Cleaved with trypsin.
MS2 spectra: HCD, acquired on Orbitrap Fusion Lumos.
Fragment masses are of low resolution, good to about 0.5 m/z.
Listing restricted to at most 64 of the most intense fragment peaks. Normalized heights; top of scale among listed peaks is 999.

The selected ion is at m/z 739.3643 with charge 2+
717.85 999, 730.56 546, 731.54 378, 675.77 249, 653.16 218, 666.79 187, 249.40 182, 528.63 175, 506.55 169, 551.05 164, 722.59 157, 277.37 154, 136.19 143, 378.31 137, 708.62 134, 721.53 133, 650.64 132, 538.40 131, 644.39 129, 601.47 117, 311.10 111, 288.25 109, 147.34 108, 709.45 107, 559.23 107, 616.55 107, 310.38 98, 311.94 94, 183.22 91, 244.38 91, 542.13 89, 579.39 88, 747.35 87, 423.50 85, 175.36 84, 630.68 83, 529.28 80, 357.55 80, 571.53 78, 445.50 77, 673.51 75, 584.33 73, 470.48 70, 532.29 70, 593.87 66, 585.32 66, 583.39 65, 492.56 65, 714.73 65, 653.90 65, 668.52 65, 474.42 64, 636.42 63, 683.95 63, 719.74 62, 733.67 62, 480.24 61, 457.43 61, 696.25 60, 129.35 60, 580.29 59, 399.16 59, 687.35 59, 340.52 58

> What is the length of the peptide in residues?
The peptide is 12 residues long.

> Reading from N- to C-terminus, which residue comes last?
R, that is, arginine.

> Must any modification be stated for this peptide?
No reportable modification.

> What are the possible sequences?
QDLQDMSQMILR (95%)

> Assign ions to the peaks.
y(1)+	175.36
y(2)+	288.25
y(4)+	532.29
b(5)-NH3+	583.39
prec-H2O++	730.56
y(6)+	747.35

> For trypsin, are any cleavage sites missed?
None.

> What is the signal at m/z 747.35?
The peak at m/z 747.35 is assigned to y(6)+, which represents the last 6 residues (SQMILR), charge 1+.

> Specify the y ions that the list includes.
y1, y2, y4 and y6.

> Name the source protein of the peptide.
Protein-arginine deiminase type-2 (Padi2, Q08642), residues 184 to 195.